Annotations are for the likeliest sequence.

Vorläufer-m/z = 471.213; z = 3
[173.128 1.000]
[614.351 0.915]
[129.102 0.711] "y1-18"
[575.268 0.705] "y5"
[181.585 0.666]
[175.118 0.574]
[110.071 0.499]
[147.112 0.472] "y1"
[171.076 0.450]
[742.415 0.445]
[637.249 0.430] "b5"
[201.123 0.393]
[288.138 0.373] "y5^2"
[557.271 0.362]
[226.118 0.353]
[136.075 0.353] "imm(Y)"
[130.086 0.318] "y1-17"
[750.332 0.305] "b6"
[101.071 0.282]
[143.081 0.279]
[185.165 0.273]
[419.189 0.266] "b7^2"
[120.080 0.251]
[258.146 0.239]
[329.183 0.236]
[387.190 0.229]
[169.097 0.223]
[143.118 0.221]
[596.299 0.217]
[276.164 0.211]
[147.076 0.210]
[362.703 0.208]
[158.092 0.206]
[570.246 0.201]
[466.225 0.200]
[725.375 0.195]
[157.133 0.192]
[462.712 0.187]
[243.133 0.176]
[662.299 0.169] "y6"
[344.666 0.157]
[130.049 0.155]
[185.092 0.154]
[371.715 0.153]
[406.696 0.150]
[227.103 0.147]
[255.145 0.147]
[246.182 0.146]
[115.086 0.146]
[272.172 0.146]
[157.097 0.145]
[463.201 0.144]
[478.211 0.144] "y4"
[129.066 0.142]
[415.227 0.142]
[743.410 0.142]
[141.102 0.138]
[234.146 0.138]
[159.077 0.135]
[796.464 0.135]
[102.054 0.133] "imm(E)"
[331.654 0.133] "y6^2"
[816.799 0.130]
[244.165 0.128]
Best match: KYDDDISPSEDK
Estimated confidence: probable
Runners-up: nothing close
Modifications: none
Formula: C59H90N14O26
Explained intensity: 26%
Bond coverage: 5 of 11
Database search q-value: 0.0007
Protein match: Kinesin light chain 1 (KLC1, Q07866)
Protein's organism: Homo sapiens
Observed mass: 1410.617 Da

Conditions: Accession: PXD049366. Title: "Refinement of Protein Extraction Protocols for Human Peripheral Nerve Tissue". The biological source of the sample is Homo sapiens. Sample details: material: sural nerve tissue, fresh frozen; extract: RIPA buffer then 8 M urea, Bullet Blender; dose: 4700 µg tissue. Digested with trypsin. Tandem mass spectra were obtained on Orbitrap Eclipse by means of HCD fragmentation.